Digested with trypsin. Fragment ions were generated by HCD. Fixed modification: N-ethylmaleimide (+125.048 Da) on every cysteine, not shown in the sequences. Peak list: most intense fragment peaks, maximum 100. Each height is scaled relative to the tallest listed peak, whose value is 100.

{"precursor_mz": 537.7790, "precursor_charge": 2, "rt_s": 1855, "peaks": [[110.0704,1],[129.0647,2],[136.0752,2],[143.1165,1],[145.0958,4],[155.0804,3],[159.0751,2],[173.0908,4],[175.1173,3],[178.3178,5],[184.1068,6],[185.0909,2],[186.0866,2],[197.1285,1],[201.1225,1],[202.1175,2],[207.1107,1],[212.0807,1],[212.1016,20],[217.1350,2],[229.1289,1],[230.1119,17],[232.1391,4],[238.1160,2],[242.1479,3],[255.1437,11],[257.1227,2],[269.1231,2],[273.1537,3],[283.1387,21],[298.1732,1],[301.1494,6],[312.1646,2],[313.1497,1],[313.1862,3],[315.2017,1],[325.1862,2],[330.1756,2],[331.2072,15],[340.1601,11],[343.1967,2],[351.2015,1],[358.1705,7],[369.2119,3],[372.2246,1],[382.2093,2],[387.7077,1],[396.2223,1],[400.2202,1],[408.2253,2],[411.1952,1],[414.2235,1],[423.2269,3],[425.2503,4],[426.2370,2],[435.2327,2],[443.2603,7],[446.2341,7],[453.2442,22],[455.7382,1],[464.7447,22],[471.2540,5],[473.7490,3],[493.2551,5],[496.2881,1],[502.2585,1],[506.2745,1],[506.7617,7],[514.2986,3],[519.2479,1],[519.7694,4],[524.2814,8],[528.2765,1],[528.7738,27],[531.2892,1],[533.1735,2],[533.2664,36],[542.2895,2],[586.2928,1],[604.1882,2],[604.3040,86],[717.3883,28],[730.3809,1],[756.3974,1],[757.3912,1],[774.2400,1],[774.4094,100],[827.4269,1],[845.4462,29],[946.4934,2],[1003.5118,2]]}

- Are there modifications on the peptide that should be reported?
  No modification to report.

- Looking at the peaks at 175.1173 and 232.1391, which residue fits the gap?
  That is a gap of 57.0218, so it matches glycine (G) (residue mass 57.0215).

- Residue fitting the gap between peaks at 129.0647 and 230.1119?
  With a residue mass of 101.0477, threonine (T) matches the gap of 101.0472.

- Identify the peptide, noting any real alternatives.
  {"AGTAGLASDVGR": "firm, 99%"}

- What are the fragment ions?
  y1 175.1173, y2 232.1391, y3 331.2072, y4 446.2341, y5 533.2664, y6 604.3040, y7 717.3883, y8 774.4094, y8^2 387.7077, y9 845.4462, y9^2 423.2269, y10 946.4934, y10^2 473.7490, y11 1003.5118, y11^2 502.2585, b2 129.0647, b3 230.1119, b4 301.1494, b5 358.1705, b6 471.2540, b7 542.2895, y6-18 586.2928, y8-18 756.3974, y8-17 757.3912, y9-18 827.4269, y9-18^2 414.2235, y10-18^2 464.7447, y11-18^2 493.2551, b3-18 212.1016, b4-18 283.1387, b5-18 340.1601, b6-18 453.2442, b7-18 524.2814, a3 202.1175, a4 273.1537, a5 330.1756, a6 443.2603, a7 514.2986, prec-18^2 528.7738, internal TA-28 145.0958, internal TA-18 155.0804, internal GT 159.0751, internal TA 173.0908, internal AGL 242.1479, internal AGLA 313.1862, internal TAGL 343.1967

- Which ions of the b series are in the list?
  b2, b3, b4, b5, b6 and b7.

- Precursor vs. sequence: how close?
  Calc. m/z 537.7805, error -2.9 ppm.

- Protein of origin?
  BY PROTMAP: gi|472584681|gb|EMS22267.1| MFS multidrug transporter [Rhodosporidium toruloides NP11] gi|647399212|emb|CDR43767.1| RHTO0S08e05402g1_1 [Rhodosporidium toruloides] (FGENESH: predicted gene_5.478, A0A0K3CES3, Rhodotorula toruloides), residues 2 to 13.

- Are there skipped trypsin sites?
  Missed cleavages: none.